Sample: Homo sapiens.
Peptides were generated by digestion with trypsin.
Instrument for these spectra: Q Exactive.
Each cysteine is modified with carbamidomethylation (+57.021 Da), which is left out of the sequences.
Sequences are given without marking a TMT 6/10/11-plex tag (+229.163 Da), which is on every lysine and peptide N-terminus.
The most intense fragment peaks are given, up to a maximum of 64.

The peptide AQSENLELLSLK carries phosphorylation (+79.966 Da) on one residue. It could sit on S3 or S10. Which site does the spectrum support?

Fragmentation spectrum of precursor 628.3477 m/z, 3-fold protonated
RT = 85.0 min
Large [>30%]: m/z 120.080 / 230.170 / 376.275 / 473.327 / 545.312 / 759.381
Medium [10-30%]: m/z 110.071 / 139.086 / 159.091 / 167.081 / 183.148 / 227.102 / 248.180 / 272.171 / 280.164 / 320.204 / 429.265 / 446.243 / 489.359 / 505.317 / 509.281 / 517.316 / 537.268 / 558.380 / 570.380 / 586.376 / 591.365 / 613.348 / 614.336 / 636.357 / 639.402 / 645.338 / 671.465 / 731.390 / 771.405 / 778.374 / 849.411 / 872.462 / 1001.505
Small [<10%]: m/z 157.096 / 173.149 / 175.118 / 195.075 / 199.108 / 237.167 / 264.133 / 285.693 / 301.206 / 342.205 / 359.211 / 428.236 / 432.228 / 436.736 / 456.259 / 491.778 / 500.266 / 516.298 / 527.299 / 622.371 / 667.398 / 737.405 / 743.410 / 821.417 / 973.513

For b4 at 645.338, b5 at 759.381 and b7 at 1001.505, S10 gives a match and placement on S3 gives none. The modification is assigned to S10: AQSENLELLS[Phospho]LK.

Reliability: high, 99%
Fragment annotation:
cleaved tag 230.170
b1 301.206
y1 376.275
b2 429.265
y2 489.359
b3 516.298
y3-H3PO4 558.380
b4 645.338
y4-H3PO4 671.465
a5 731.390
b5 759.381
b6 872.462
a7 973.513
b7 1001.505